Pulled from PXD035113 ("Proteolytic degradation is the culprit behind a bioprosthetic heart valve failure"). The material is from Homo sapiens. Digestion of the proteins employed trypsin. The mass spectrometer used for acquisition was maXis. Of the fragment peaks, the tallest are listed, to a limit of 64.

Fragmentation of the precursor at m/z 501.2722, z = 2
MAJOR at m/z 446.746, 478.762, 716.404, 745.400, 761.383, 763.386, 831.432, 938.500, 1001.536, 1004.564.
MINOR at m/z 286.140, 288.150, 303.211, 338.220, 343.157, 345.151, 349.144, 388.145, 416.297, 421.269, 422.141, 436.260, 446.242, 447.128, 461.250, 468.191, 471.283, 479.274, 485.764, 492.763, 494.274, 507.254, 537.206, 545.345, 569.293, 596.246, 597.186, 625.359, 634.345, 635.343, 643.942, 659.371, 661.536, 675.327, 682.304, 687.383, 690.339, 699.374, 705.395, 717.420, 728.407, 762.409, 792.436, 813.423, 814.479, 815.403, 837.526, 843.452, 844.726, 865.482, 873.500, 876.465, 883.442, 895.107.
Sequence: (cam)-LDGNEIKR [80%] / another sequence or form [20%]
Peak labels:
- b2, 286.140
- y2, 303.211
- b3, 343.157
- y3, 416.297
- precursor-NH3^2+, 492.763
- y4, 545.345
- y5, 659.371
- b6-NH3, 682.304
- y6-NH3, 699.374
- y6, 716.404
- y7-H2O, 813.423
- y7, 831.432
- precursor, 1001.536